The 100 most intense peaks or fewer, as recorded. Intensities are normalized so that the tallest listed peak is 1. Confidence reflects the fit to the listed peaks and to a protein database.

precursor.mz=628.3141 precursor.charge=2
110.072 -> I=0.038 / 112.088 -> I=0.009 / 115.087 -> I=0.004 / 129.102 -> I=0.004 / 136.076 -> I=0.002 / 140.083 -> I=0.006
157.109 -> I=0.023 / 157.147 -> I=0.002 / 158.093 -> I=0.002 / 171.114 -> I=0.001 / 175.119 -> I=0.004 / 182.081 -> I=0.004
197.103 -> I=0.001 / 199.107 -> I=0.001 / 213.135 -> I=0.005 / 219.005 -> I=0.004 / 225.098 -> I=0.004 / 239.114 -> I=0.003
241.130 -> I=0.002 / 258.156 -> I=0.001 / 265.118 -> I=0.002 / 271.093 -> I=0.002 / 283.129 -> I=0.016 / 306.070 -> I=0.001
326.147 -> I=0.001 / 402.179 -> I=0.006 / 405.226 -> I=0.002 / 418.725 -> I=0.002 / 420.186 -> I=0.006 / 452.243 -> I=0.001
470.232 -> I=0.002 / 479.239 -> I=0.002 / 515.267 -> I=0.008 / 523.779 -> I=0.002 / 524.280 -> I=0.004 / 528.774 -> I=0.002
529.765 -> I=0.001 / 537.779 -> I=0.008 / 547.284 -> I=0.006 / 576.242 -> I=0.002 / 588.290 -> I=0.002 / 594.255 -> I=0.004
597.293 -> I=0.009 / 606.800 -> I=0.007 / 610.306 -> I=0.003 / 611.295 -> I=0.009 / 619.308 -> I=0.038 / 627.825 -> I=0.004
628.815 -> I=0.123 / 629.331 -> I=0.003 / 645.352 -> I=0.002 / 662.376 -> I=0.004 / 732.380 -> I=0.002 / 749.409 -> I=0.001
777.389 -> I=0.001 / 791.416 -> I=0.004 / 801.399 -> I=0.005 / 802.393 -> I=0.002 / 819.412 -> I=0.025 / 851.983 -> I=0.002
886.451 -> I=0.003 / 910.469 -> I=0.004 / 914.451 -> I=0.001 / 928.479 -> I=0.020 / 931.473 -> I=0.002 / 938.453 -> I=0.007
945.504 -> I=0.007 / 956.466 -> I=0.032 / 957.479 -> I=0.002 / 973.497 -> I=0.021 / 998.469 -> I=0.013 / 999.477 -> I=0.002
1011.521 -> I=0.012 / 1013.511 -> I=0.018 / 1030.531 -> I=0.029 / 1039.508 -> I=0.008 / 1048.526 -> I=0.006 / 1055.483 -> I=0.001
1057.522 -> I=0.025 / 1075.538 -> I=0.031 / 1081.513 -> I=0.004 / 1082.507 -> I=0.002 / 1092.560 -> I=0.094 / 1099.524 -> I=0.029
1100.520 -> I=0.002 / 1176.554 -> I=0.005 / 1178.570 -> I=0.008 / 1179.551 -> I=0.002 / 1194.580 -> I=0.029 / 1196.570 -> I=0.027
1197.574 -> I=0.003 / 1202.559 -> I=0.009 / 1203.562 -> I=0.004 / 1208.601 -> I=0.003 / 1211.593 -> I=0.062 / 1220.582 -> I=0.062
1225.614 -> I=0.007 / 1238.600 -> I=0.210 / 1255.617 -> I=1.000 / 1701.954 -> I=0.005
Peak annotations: 110.072 -> imm H, 112.088 -> imm R-NH3, 136.076 -> imm Y, 182.081 -> y1, 241.130 -> b2-NH3, 258.156 -> b2, 265.118 -> y2-H2O, 283.129 -> y2, 402.179 -> y3-H2O, 405.226 -> b3, 418.725 -> b7^2, 420.186 -> y3, 528.774 -> b9-H2O^2, 537.779 -> b9^2, 576.242 -> y5-H2O, 594.255 -> y5, 619.308 -> p-H2O^2, 645.352 -> b5-NH3, 662.376 -> b5, 732.380 -> b6-NH3, 749.409 -> b6, 819.412 -> b7-NH3, 945.504 -> a8, 956.466 -> b8-NH3, 973.497 -> b8, 998.469 -> y8, 999.477 -> y8 M+1, 1057.522 -> b9-NH3, 1081.513 -> y9-H2O, 1099.524 -> y9, 1100.520 -> y9 M+1, 1255.617 -> p
Peptide: RTFTRSSHTY (prob. 0.90)
Elemental formula: C54H82N18O17; Calculated monoisotopic mass: 1254.6105 Da; Mass error: +2.5 ppm; Share of listed intensity explained: 58%; Cleavages seen: 8 of 9; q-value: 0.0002; From protein: Filamin-C (FLNC, Q14315); Measured neutral mass: 1254.614 Da; Order taken from the database: T4-R5

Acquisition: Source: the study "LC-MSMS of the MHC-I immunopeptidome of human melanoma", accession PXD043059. Taxonomy: Homo sapiens. Experimental condition: extract: MHC class I immunoprecipitated peptides. The spectra come from peptides that were not subjected to protease digestion. The experiment used orbitrap as its mass spectrometer.